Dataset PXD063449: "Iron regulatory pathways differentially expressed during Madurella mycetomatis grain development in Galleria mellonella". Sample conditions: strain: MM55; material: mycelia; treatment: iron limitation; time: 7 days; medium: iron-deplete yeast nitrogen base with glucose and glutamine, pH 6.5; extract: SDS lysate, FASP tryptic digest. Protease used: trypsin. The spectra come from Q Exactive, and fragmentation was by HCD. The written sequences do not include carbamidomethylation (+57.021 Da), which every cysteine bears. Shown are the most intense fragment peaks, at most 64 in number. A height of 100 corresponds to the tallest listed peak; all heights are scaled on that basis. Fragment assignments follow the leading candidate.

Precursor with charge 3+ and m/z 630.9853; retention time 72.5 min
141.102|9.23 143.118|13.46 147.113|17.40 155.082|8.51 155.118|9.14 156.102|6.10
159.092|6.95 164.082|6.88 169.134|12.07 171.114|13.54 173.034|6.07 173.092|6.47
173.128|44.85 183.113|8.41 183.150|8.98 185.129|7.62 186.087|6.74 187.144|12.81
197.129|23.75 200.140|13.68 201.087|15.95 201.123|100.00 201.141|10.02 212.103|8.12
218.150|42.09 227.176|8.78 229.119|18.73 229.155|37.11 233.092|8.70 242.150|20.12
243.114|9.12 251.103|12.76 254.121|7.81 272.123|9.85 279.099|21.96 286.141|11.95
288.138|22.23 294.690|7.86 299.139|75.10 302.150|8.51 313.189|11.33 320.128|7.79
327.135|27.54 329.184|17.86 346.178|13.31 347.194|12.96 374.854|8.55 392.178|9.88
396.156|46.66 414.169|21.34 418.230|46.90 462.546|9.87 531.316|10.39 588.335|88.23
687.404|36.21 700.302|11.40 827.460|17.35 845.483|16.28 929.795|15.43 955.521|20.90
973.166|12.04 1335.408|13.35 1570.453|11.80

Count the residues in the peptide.
18 residues in total.

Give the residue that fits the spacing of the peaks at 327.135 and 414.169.
Measured gap 87.034 versus residue mass 87.032: a match to serine (S).

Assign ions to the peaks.
147.113 y1 | 218.150 y2 | 347.194 y3 | 418.230 y4 | 531.316 y5 | 588.335 y6 | 687.404 y7 | 845.483 y9 | 327.135 b2 | 414.169 b3 | 200.140 y2-H2O | 201.123 y2-NH3 | 329.184 y3-H2O | 827.460 y9-H2O | 955.521 y11-H2O | 396.156 b3-H2O | 299.139 a2 | 143.118 int(LG-CO) | 171.114 int(LG) | 173.092 int(AE-CO) | 185.129 int(LA) | 186.087 int(GAG) | 201.087 int(AE) | 229.119 int(DL) | 233.092 int(YS-H2O) | 242.150 int(LGA) | 251.103 int(YS) | 272.123 int(AEA) | 279.099 int(YD) | 286.141 int(DLG)

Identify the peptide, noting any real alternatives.
YYSIYDLGAGTVGLAEAK (0.99)

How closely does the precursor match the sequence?
That is an error of -3.7 ppm, since the calculated m/z is 630.9876.

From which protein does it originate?
Vacuolar protease A (MMYC01_206051, A0A175VZZ4), residues 379 to 396.

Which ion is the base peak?
m/z 201.123 is y2-NH3: the last 2 residues (AK), charge 1+ after loss of ammonia.

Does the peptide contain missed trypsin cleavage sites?
Missed sites: 0.